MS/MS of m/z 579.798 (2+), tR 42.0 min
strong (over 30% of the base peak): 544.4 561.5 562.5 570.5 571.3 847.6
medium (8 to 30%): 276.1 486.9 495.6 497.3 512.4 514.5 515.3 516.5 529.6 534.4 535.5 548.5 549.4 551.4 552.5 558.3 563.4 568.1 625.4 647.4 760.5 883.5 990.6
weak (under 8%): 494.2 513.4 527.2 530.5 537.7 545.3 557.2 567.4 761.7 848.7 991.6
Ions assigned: 276.1 (y2) | 486.9 (y8-H2O++) | 494.2 (b5-H2O) | 512.4 (b5) | 534.4 (y4) | 535.5 (y4 13C) | 544.4 (y9++) | 570.5 (precursor-H2O++) | 625.4 (b6) | 647.4 (y5) | 760.5 (y6) | 847.6 (y7) | 848.7 (y7 13C) | 883.5 (b8) | 990.6 (y8) | 991.6 (y8 13C)
Peptide: APE[+14.0157]SLIEEEK
Estimated confidence: 90%
Modified residues: methylation on E3
Monoisotopic mass: 1157.5816 Da
Share of listed intensity explained: 55%
Residues whose order the peaks leave open: E9-K10

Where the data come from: Sample origin: Clostridioides difficile 050-P50-2011. Conditions of this sample: material: cells (cytoplasmic proteome); genotype: wild type; treatment: high iron; dose: 15 µM iron; time: exponential growth phase; medium: Clostridium difficile minimal medium (CDMM). Peptides were generated by digestion with trypsin. Acquisition: CID on LTQ Orbitrap Elite. Fragment masses are of low resolution, good to about 0.5 m/z.